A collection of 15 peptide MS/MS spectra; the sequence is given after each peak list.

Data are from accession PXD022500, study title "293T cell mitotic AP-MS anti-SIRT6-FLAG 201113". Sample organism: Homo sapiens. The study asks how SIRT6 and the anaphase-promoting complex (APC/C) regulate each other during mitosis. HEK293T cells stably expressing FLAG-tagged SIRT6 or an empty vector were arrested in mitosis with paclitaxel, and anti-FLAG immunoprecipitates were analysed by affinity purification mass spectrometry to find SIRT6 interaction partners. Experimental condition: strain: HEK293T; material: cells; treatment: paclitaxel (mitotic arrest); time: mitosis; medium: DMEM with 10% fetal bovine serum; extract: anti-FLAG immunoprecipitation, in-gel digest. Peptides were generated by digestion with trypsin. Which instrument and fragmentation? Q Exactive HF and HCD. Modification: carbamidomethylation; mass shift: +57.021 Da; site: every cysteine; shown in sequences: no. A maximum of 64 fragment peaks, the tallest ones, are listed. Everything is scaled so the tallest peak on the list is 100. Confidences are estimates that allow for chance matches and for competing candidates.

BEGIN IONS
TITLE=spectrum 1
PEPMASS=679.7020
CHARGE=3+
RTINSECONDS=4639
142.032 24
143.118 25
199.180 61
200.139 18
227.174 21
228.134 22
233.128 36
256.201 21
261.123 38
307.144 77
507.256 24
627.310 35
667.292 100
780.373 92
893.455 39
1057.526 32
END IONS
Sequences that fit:
1) LINLSELTPYILCSICK, probability 90%
PTMs: only the fixed ones
Intensity explained: 80%
Protein's organism: Homo sapiens
Order not fixed by the main ion series: N3-Y10, S14-I15, C16-K17
Identified fragments: 199.180 is a2; 200.139 is internal IN-CO; 227.174 is b2; 228.134 is internal IN; 233.128 is internal PY-CO; 261.123 is internal PY; 307.144 is y2; 507.256 is y4; 667.292 is y5; 780.373 is y6; 893.455 is y7

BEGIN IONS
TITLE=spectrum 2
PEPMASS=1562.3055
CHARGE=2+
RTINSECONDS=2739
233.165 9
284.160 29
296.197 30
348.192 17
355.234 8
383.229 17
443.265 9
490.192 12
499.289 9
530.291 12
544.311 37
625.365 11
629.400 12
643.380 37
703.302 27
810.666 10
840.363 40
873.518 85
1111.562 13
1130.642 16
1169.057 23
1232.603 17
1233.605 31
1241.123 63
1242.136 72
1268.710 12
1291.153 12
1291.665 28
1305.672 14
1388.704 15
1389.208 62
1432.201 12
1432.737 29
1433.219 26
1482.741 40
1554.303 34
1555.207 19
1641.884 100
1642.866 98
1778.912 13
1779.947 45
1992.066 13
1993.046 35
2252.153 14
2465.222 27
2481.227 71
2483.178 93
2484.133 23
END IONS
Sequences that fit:
1) FLSPVVPNYDNVHPNYHKEPFLQQLK, probability 90%
PTMs: none
Intensity explained: 49%
Protein's organism: Homo sapiens
Order not fixed by the main ion series: F1-S3, P4-V5, P7-D10, N11-V12, P14-H17, K18-E19, P20-F21, L22-Q24, L25-K26
Identified fragments: 233.165 is a2; 284.160 is internal SPV; 296.197 is internal PVV; 348.192 is b3; 383.229 is internal SPVV; 490.192 is internal PNYD; 499.289 is y4-NH3; 544.311 is b5; 625.365 is b6-H2O; 629.400 is y5; 643.380 is b6; 703.302 is internal PNYDNV; 873.518 is y7; 1130.642 is y9; 1232.603 is y20-NH3++; 1241.123 is y20++; 1388.704 is y23++; 1432.737 is b24++; 1482.741 is b13; 1641.884 is y13; 1778.912 is y14; 1992.066 is y16; 2252.153 is y18-H2O; 2481.227 is y20

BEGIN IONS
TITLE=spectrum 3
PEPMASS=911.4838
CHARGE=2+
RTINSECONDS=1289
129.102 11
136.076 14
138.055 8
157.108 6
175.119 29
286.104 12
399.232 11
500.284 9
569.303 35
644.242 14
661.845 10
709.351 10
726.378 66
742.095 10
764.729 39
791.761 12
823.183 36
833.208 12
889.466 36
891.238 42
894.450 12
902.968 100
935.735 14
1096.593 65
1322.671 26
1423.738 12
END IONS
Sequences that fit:
1) RLETPEPGQQGLQAAAR, probability 90%
PTMs: none
Intensity explained: 53%
Protein's organism: Homo sapiens
Order not fixed by the main ion series: R1-E3, P5-E6, P7-A16
Identified fragments: 157.108 is y1-H2O; 175.119 is y1; 399.232 is b3; 500.284 is b4; 661.845 is y13++; 709.351 is b6-NH3; 726.378 is b6; 902.968 is prec-NH3++; 1096.593 is y11; 1322.671 is y13; 1423.738 is y14

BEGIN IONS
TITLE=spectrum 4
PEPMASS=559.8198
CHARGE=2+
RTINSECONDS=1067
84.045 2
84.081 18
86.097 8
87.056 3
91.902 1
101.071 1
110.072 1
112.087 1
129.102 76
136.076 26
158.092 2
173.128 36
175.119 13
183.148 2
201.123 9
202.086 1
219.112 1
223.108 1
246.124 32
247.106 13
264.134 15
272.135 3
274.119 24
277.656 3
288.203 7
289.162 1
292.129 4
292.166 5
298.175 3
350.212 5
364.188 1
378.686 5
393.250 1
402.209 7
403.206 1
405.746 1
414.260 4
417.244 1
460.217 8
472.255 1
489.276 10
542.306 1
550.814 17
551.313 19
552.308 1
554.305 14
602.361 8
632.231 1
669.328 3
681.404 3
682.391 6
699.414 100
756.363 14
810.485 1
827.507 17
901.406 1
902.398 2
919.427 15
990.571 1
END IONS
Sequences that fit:
1) QYKPLSLNR, probability 99%
PTMs: none
Intensity explained: 64%
Protein's organism: Homo sapiens
Order not fixed by the main ion series: S6-L7
Identified fragments: 84.045 is immonium Q-NH3; 84.081 is immonium K-NH3; 86.097 is immonium L/I; 87.056 is immonium N; 101.071 is a1; 112.087 is immonium R-NH3; 136.076 is immonium Y; 158.092 is y1-NH3; 173.128 is internal LS-CO; 175.119 is y1; 201.123 is internal LS; 264.134 is a2; 272.135 is y2-NH3; 274.119 is b2-H2O; 289.162 is y2; 292.129 is b2; 292.166 is internal YK; 298.175 is internal PLS; 350.212 is y6++; 402.209 is b3-H2O; 405.746 is y7-NH3++; 414.260 is y7++; 472.255 is y4-NH3; 489.276 is y4; 550.814 is prec-H2O++; 551.313 is prec-NH3++; 602.361 is y5; 681.404 is y6-H2O; 682.391 is y6-NH3; 699.414 is y6; 810.485 is y7-NH3; 827.507 is y7; 990.571 is y8

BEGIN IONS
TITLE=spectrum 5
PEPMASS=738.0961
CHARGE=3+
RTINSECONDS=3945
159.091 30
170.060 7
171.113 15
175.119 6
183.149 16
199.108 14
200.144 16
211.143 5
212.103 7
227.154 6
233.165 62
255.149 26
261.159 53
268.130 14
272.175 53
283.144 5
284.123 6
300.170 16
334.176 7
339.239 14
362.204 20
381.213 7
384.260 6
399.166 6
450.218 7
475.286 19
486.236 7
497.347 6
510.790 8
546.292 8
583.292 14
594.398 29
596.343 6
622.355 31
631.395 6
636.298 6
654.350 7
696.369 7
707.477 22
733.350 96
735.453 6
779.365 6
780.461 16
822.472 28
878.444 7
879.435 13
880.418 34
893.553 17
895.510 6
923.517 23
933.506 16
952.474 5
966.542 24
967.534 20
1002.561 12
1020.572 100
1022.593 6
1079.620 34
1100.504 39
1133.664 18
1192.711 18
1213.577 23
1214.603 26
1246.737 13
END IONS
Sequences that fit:
1) WLGEPIKAAILPTSIFLTNK, probability 99%
PTMs: none
Intensity explained: 54%
Protein's organism: Homo sapiens
Order not fixed by the main ion series: W1-L2, G3-E4, K7-A8, N19-K20
Identified fragments: 159.091 is immonium W; 171.113 is internal LG; 183.149 is internal PI-CO; 199.108 is internal PT; 211.143 is internal PI; 261.159 is y2; 272.175 is a2; 284.123 is internal GEP; 300.170 is b2; 339.239 is internal PIK; 362.204 is y3; 384.260 is internal IKAA; 475.286 is y4; 486.236 is b4; 510.790 is y9++; 546.292 is internal PTSIF; 583.292 is b5; 594.398 is internal PIKAAI; 622.355 is y5; 696.369 is b6; 735.453 is y6; 822.472 is y7; 895.510 is b8; 923.517 is y8; 966.542 is b9; 1002.561 is y9-H2O; 1020.572 is y9; 1079.620 is b10; 1133.664 is y10; 1192.711 is b11; 1246.737 is y11

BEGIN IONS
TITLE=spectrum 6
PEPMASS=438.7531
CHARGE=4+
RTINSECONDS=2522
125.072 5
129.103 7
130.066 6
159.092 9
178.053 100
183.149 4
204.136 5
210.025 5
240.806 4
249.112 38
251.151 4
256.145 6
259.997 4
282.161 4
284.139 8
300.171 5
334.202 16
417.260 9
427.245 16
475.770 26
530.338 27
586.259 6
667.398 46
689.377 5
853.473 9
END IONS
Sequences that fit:
1) FKQWVIPWHLNKR, probability 99%
PTMs: none
Intensity explained: 48%
Protein's organism: Homo sapiens
Order not fixed by the main ion series: F1-V5, N11-R13
Identified fragments: 159.092 is immonium W; 251.151 is internal HL; 256.145 is internal PW-CO; 284.139 is internal PW; 334.202 is y5++; 417.260 is y3; 427.245 is y6++; 475.770 is y7++; 530.338 is y4; 667.398 is y5; 689.377 is b5; 853.473 is y6

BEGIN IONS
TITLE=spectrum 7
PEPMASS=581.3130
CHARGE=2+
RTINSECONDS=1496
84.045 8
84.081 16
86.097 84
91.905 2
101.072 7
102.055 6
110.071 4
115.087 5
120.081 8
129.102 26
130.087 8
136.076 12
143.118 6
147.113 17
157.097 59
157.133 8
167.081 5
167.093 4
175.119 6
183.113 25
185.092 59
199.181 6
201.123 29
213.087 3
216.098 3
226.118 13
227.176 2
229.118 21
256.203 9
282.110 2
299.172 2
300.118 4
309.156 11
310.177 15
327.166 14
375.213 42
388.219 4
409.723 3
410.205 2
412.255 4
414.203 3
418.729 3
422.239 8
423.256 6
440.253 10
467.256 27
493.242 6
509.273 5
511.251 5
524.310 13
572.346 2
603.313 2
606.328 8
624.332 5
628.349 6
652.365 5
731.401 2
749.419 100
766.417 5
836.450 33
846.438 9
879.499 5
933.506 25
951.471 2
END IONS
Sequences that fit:
1) LDPSPQTIYK, probability 99%
PTMs: none
Intensity explained: 81%
Protein's organism: Homo sapiens
Order not fixed by the main ion series: L1-D2
Identified fragments: 84.045 is immonium Q-NH3; 84.081 is immonium K-NH3; 86.097 is immonium L/I; 101.072 is immonium Q; 129.102 is y1-H2O; 130.087 is y1-NH3; 136.076 is immonium Y; 147.113 is y1; 157.097 is internal PS-CO; 167.081 is internal PS-H2O; 185.092 is internal PS; 201.123 is a2; 213.087 is internal DP; 226.118 is internal PQ; 229.118 is b2; 282.110 is internal DPS-H2O; 300.118 is internal DPS; 309.156 is internal PQT-H2O; 310.177 is y2; 327.166 is internal PQT; 375.213 is y6++; 409.723 is y7-H2O++; 410.205 is internal PSPQ; 418.729 is y7++; 423.256 is y3; 440.253 is internal PQTI; 467.256 is y8++; 511.251 is internal PSPQT; 524.310 is y4; 603.313 is internal PQTIY; 624.332 is internal PSPQTI; 652.365 is y5; 731.401 is y6-H2O; 749.419 is y6; 836.450 is y7; 933.506 is y8

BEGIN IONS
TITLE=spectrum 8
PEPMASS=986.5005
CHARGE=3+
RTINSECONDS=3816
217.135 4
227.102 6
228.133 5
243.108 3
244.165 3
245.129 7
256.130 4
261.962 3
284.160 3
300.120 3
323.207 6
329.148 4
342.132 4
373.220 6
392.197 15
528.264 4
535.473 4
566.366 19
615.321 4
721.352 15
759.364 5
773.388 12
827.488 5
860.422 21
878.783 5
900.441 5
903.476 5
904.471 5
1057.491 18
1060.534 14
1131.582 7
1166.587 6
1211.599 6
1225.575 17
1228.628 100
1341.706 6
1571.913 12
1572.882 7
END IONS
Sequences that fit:
1) NQGETPTTEVPAPFFLPASLSANNTPTR, probability 90%
PTMs: none
Intensity explained: 64%
Protein's organism: Homo sapiens
Order not fixed by the main ion series: N1-Q2, G3-V10, P11-A12, P13-F15, S19-L20, A22-T25, P26-R28
Identified fragments: 217.135 is internal PF-CO; 243.108 is b2; 245.129 is internal PF; 256.130 is internal PAS; 373.220 is y3; 392.197 is internal PFF; 528.264 is internal PTTEV; 773.388 is y7; 860.422 is y8; 1057.491 is b10; 1060.534 is y10; 1131.582 is y11; 1211.599 is y12-NH3; 1225.575 is b12; 1228.628 is y12; 1341.706 is y13

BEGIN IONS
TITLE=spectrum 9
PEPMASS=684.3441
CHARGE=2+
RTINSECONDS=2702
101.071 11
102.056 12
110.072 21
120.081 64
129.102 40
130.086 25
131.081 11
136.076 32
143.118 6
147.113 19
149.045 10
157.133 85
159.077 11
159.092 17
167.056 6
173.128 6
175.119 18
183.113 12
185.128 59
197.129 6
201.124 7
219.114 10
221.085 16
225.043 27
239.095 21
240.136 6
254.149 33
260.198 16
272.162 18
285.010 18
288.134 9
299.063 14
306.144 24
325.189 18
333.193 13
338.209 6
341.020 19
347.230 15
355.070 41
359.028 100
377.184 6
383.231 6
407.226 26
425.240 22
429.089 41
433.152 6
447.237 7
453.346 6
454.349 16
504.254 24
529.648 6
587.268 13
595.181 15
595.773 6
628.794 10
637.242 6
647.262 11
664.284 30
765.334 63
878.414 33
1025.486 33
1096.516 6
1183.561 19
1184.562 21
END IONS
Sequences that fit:
1) ALSAFLTCGNWK, probability 99%
PTMs: only the fixed ones
Intensity explained: 55%
Protein's organism: Homo sapiens
Order not fixed by the main ion series: A1-L2
Identified fragments: 120.081 is immonium F; 129.102 is y1-H2O; 130.086 is y1-NH3; 131.081 is internal SA-CO; 147.113 is y1; 157.133 is a2; 159.077 is internal SA; 159.092 is immonium W; 173.128 is internal LS-CO; 183.113 is internal LS-H2O; 185.128 is b2; 201.124 is internal LS; 219.114 is internal AF; 254.149 is b3-H2O; 272.162 is b3; 288.134 is internal SAF-H2O; 306.144 is internal SAF; 325.189 is b4-H2O; 333.193 is y2; 433.152 is internal TCGN; 447.237 is y3; 504.254 is y4; 647.262 is y5-NH3; 664.284 is y5; 765.334 is y6; 878.414 is y7; 1025.486 is y8; 1096.516 is y9; 1183.561 is y10; 1184.562 is y10 isotope

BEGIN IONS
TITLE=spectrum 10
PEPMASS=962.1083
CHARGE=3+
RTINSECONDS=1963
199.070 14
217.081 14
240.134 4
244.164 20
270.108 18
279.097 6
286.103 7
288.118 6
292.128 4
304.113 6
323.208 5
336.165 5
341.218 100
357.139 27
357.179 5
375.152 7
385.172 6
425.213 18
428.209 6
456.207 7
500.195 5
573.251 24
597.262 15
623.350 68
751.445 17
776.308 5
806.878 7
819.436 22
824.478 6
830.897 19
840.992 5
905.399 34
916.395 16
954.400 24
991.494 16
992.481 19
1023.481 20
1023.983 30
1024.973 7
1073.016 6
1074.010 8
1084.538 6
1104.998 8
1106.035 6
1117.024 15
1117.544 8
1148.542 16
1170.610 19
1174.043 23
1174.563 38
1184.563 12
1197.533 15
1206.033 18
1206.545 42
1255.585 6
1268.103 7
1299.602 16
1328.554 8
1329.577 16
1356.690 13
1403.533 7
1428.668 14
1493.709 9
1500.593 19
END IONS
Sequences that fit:
1) ASESVDSYGNSFM[Oxidation]HWYQQKPGQPPK, probability 99%
PTMs: oxidation on M13
Intensity explained: 50%
Order not fixed by the main ion series: A1-E3, G9-H14, Y16-Q18, P20-Q22, P24-K25
Identified fragments: 244.164 is y2; 270.108 is b3-H2O; 286.103 is internal SES-H2O; 288.118 is b3; 304.113 is internal SES; 323.208 is y3-H2O; 341.218 is y3; 357.139 is b4-H2O; 375.152 is b4; 456.207 is b5-H2O; 623.350 is y6; 751.445 is y7; 1023.481 is y17++; 1023.983 is y17++ isotope; 1073.016 is y18-CH4SO++; 1104.998 is y18++; 1148.542 is y19++; 1170.610 is y10; 1174.043 is y20-CH4SO++; 1197.533 is y20-NH3++; 1206.033 is y20++; 1206.545 is y20++ isotope; 1255.585 is y21++; 1356.690 is y11

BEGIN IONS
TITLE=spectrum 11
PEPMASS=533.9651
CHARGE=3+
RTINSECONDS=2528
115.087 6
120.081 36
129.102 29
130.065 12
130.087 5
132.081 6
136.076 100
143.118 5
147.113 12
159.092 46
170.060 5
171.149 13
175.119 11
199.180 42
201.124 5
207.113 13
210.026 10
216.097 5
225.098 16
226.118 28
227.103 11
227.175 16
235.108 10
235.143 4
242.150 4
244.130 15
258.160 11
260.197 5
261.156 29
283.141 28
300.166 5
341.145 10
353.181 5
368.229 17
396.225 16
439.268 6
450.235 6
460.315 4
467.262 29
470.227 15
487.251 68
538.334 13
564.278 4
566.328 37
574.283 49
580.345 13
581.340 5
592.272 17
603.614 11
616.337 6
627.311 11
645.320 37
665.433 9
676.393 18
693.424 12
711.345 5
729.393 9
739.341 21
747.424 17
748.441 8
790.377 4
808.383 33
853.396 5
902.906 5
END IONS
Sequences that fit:
1) LLPQGLAVYASPENK, probability 99%
PTMs: none
Intensity explained: 63%
Protein's organism: Homo sapiens
Order not fixed by the main ion series: P3-A7, P12-E13
Identified fragments: 129.102 is y1-H2O; 130.087 is y1-NH3; 136.076 is immonium Y; 147.113 is y1; 199.180 is a2; 207.113 is internal YA-CO; 226.118 is internal PQ; 227.103 is internal PE; 227.175 is b2; 235.108 is internal YA; 242.150 is internal GLA; 244.130 is y4++; 261.156 is y2; 283.141 is internal PQG; 341.145 is internal PEN; 396.225 is internal LPQG; 467.262 is internal PQGLA; 470.227 is y4-NH3; 487.251 is y4; 566.328 is internal PQGLAV; 574.283 is y5; 627.311 is y6-H2O; 645.320 is y6; 665.433 is a7; 693.424 is b7; 790.377 is y7-H2O; 808.383 is y7

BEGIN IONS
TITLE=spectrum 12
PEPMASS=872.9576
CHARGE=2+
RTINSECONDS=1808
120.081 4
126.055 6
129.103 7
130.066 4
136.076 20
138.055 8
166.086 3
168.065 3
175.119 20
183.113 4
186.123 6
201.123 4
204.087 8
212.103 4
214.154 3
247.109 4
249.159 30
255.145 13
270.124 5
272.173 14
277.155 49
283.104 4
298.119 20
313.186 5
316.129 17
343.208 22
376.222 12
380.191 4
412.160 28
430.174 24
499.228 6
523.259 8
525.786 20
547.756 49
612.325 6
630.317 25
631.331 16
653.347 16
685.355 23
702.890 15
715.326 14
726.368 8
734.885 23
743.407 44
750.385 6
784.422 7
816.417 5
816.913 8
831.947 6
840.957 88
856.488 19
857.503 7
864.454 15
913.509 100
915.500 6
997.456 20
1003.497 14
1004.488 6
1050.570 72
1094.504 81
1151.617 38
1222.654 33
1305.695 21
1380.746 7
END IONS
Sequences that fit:
1) IYVM[Oxidation]ATHGILSAEAPR, probability 99%
PTMs: oxidation on M4
Intensity explained: 62%
Protein's organism: Homo sapiens
Order not fixed by the main ion series: S11-E13
Identified fragments: 136.076 is immonium Y; 175.119 is y1; 183.113 is internal LS-H2O; 201.123 is internal LS; 247.109 is internal VM[Oxidation]; 249.159 is a2; 255.145 is y2-NH3; 272.173 is y2; 277.155 is b2; 343.208 is y3; 376.222 is b3; 523.259 is b4; 525.786 is y10++; 630.317 is y6; 653.347 is y13-CH4SO++; 685.355 is y13++; 734.885 is y14++; 743.407 is y7; 816.417 is y15++; 816.913 is y15++ isotope; 840.957 is prec-CH4SO++; 856.488 is y8; 913.509 is y9; 1050.570 is y10; 1151.617 is y11; 1222.654 is y12; 1305.695 is y13-CH4SO

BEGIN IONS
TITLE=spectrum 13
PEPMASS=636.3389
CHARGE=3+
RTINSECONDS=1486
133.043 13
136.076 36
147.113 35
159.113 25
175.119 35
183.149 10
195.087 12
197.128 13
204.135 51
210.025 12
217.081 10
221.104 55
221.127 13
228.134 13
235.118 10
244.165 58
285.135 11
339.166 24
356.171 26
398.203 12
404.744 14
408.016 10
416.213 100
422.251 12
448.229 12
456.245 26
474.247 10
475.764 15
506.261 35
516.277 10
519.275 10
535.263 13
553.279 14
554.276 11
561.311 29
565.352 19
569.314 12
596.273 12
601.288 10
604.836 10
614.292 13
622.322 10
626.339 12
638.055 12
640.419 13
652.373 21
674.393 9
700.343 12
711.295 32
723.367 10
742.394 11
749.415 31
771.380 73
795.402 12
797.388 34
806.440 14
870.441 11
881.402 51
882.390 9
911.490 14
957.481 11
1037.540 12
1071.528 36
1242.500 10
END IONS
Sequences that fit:
1) VKGHFGPINSVAFHPDGK, probability 99%
PTMs: none
Intensity explained: 35%
Protein's organism: Homo sapiens
Order not fixed by the main ion series: V1-H4, P7-I8, P15-D16
Identified fragments: 147.113 is y1; 204.135 is y2; 356.171 is internal AFH; 398.203 is y4-H2O; 416.213 is y4; 422.251 is b4; 475.764 is b9++; 519.275 is b10++; 535.263 is y5-H2O; 553.279 is y5; 569.314 is b5; 626.339 is b6; 700.343 is y6; 771.380 is y7; 870.441 is y8; 957.481 is y9; 1037.540 is b10; 1071.528 is y10

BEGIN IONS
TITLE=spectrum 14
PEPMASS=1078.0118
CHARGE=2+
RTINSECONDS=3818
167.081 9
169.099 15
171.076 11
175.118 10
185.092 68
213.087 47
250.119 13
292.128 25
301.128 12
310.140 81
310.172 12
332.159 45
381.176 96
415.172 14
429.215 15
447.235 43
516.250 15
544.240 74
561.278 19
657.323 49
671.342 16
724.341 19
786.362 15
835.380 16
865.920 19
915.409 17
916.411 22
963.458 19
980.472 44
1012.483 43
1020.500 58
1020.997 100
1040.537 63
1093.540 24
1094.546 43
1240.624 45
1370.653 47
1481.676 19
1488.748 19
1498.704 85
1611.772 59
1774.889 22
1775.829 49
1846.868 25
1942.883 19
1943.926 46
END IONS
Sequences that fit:
1) DPPAYIEEFLQQYNHYK, probability 99%
PTMs: none
Intensity explained: 68%
Protein's organism: Homo sapiens
Order not fixed by the main ion series: L10-Q12, Y16-K17
Identified fragments: 169.099 is internal PA; 185.092 is a2; 213.087 is b2; 292.128 is b3-H2O; 301.128 is internal HY; 310.140 is b3; 310.172 is y2; 332.159 is internal PAY; 381.176 is b4; 415.172 is internal YNH; 429.215 is internal PPAY; 447.235 is y3; 544.240 is b5; 561.278 is y4; 657.323 is b6; 671.342 is internal PPAYIE; 724.341 is y5; 786.362 is b7; 835.380 is y6-NH3; 915.409 is b8; 963.458 is y15-NH3++; 1020.500 is y16++; 1020.997 is y16++ isotope; 1093.540 is y8; 1240.624 is y9; 1481.676 is y11-NH3; 1498.704 is y11; 1611.772 is y12

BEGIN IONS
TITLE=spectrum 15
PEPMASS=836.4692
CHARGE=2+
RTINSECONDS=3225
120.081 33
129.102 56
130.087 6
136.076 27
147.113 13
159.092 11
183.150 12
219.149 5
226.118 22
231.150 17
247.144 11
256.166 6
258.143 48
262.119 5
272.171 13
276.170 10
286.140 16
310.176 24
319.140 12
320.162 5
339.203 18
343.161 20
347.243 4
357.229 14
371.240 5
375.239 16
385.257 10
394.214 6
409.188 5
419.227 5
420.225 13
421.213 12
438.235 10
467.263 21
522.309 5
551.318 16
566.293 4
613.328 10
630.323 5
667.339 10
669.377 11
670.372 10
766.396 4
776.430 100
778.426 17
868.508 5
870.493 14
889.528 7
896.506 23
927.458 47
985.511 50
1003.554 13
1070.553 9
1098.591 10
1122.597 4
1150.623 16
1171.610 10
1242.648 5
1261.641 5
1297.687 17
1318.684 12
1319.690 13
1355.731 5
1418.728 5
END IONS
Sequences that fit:
1) KFVFFNIPQIQYK, probability 99%
PTMs: none
Intensity explained: 52%
Protein's organism: Homo sapiens
Order not fixed by the main ion series: K1-F2, N6-I7, P8-Q9
Identified fragments: 120.081 is immonium F; 129.102 is y1-H2O; 130.087 is y1-NH3; 136.076 is immonium Y; 147.113 is y1; 276.170 is b2; 310.176 is y2; 339.203 is internal IPQ; 347.243 is a3; 357.229 is b3-H2O; 375.239 is b3; 394.214 is internal FVF; 409.188 is internal FFN; 420.225 is y3-H2O; 421.213 is y3-NH3; 438.235 is y3; 467.263 is internal PQIQ; 522.309 is b4; 551.318 is y4; 630.323 is internal PQIQY; 669.377 is b5; 766.396 is b6-NH3; 776.430 is y6; 868.508 is a7; 896.506 is b7; 1003.554 is y8; 1150.623 is y9; 1297.687 is y10